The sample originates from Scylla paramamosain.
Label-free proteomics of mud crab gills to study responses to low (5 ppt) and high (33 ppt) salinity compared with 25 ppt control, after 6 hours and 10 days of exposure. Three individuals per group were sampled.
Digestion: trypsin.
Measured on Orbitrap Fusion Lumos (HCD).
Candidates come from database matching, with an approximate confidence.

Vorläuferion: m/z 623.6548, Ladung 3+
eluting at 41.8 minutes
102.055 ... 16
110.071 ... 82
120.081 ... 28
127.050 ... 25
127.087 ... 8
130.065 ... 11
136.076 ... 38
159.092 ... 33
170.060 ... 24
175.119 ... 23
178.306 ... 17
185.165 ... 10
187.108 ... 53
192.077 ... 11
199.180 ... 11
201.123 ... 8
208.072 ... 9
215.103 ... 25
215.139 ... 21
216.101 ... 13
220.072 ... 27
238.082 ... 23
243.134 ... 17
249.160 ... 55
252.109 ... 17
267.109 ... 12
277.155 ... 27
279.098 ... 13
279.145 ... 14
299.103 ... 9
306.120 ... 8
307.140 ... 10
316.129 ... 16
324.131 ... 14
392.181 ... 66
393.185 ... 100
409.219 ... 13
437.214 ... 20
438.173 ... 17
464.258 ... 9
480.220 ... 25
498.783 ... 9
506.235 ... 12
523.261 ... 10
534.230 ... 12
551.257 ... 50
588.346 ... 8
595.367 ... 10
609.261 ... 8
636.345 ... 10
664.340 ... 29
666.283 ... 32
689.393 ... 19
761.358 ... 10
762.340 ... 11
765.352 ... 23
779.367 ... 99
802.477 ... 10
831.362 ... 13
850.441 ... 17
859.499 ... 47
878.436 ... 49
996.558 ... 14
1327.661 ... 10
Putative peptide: WEIISDEHGLTAAGTLR
Certainty: secure
Competing matches: none in contention
Mods: none | Chemical formula: C82H129N23O27 | Theoretical neutral mass: 1867.9428 Da | Bonds covered: 8 of 16 | Protein's organism: Scylla paramamosain | Precursor neutral mass: 1867.943 Da | Order taken from the database: W1-E2, S5-E7, A12-L16
Identified fragments: 175.12 (y1), 588.35 (y6), 689.39 (y7), 802.48 (y8), 859.50 (y9), 996.56 (y10), 498.78 (y10²⁺), 1327.66 (y13), 664.34 (y13²⁺), 316.13 (b2), 306.12 (int(EHG-H2O)), 324.13 (int(EHG)), 409.22 (int(HGLT)), 437.21 (int(EHGL)), 102.06 (E immonium), 110.07 (H immonium), 159.09 (W immonium)